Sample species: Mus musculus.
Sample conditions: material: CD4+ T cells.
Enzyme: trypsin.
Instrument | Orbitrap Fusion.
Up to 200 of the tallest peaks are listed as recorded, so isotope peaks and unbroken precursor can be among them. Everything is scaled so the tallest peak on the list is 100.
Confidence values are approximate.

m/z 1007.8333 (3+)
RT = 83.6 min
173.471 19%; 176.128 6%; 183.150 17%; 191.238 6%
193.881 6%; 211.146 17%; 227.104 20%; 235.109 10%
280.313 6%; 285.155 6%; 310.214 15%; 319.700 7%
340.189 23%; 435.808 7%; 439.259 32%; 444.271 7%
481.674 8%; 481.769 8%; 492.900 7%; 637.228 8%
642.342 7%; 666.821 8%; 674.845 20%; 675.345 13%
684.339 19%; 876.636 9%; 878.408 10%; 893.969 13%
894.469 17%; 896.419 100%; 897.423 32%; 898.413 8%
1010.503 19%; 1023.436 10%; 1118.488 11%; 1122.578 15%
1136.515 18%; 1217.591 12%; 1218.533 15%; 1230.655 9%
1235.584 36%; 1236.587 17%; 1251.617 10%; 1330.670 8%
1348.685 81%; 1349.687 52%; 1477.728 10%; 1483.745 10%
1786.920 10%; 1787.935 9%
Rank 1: YASIC[Carboxymethyl]QQNGIVPIVEPEILPDGDHDLK (confidence 0.90)
Mods: carboxymethylation on C5
Monoisotopic mass: 3020.4801 Da
Error: -0.7 ppm
Intensity explained: 77%
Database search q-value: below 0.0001
Measured neutral mass: 3020.478 Da
Stretches of unproven order: Y1-A2, S3-G9, P12-V14, P20-D21, G22-K27
Annotated peaks: 183.150: PI-CO internal, 211.146: PI internal, 227.104: EP internal, 235.109: b2, 310.214: IVP internal, 340.189: PEI internal, 439.259: PIVE internal, 637.228: PDGDHD internal, 674.845: y12++, 675.345: y12++ M+1, 684.339: y6, 878.408: y8-H2O, 893.969: y16++, 894.469: y16++ M+1, 896.419: y8, 897.423: y8 M+1, 1023.436: b9, 1118.488: b10-H2O, 1122.578: y10, 1136.515: b10, 1235.584: b11, 1236.587: b11 M+1, 1251.617: y11, 1330.670: y12-H2O, 1348.685: y12, 1349.687: y12 M+1, 1477.728: y13, 1786.920: y16, 1787.935: y16 M+1